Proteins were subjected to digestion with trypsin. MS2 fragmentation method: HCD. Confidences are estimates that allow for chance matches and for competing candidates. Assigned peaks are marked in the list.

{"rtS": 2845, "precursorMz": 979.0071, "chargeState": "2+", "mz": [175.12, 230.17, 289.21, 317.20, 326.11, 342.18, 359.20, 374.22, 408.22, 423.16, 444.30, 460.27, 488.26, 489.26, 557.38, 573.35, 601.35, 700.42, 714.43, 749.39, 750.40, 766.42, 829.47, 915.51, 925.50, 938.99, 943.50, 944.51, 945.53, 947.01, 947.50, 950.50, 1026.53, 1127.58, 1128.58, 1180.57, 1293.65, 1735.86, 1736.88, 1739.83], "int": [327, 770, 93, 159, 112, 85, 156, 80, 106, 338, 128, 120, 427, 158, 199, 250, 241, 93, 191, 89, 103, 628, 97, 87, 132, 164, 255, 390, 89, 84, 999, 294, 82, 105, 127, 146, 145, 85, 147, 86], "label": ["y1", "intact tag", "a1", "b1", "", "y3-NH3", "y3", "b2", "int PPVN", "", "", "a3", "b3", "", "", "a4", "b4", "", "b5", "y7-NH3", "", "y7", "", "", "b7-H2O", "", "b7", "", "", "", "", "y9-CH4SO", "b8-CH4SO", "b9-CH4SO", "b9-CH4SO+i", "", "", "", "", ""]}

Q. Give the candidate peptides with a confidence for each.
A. [TMT6plex]-SGNLLNDM[Oxidation]TPPVNPSR - 99%

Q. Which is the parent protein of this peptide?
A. Calnexin (CANX, P27824, Homo sapiens), residues 259 to 274; it is shared, with other genes numbering 1.

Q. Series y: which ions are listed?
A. y1, y3 and y7.

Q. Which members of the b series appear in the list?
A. b1, b2, b3, b4, b5 and b7.

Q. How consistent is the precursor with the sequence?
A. The m/z should be 979.0042 in theory, so the error is +3.0 ppm.